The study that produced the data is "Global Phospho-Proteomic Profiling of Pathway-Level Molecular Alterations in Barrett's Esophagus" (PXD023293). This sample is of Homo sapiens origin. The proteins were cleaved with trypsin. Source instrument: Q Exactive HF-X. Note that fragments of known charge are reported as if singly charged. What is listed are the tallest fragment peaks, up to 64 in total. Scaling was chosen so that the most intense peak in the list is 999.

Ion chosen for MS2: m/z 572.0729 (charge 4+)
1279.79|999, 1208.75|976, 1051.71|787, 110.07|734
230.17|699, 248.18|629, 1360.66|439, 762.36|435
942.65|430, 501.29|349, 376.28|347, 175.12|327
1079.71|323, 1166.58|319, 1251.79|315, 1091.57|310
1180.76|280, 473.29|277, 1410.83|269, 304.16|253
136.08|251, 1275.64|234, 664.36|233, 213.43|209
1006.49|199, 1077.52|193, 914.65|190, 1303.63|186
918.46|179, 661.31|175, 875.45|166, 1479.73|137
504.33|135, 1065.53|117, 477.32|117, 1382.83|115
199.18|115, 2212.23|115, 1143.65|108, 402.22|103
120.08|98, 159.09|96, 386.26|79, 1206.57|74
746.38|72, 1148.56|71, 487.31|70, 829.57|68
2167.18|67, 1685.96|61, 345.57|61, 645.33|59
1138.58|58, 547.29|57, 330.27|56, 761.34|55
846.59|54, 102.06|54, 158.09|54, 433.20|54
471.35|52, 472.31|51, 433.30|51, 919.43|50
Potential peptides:
1. LK[+229.1629]NK[+229.1629]HEAMITDLEER	99%
Mods: a TMT 6/10/11-plex tag on K2 and a TMT 6/10/11-plex tag on K4
Elemental formula: C93[13C]8H171N25[15N]2O30S
Monoisotopic mass: 2284.2615 Da
Mass error: +0.4 ppm
Matched intensity: 58%
Protein: Myosin-9 (MYH9, P35579)
Residues: 1021-1035
Residues whose order the peaks leave open: L1-K2, N3-K4, D11-L12
Peaks accounted for: 175.12 [y_1], 304.16 [y_2], 433.20 [y_3], 661.31 [y_5], 762.36 [y_6], 875.45 [y_7], 1006.49 [y_8], 1077.52 [y_9], 1206.57 [y_10], 471.35 [b_2], 942.65 [b_4], 1079.71 [b_5], 1208.75 [b_6], 1279.79 [b_7], 1410.83 [b_8], 158.09 [y_1-17], 914.65 [a_4], 1051.71 [a_5], 1180.76 [a_6], 1251.79 [a_7], 1382.83 [a_8], 829.57 [int K[+229.1629]NK[+229.1629]], 102.06 [imm(E)], 110.07 [imm(H)], 230.17 [intact tag]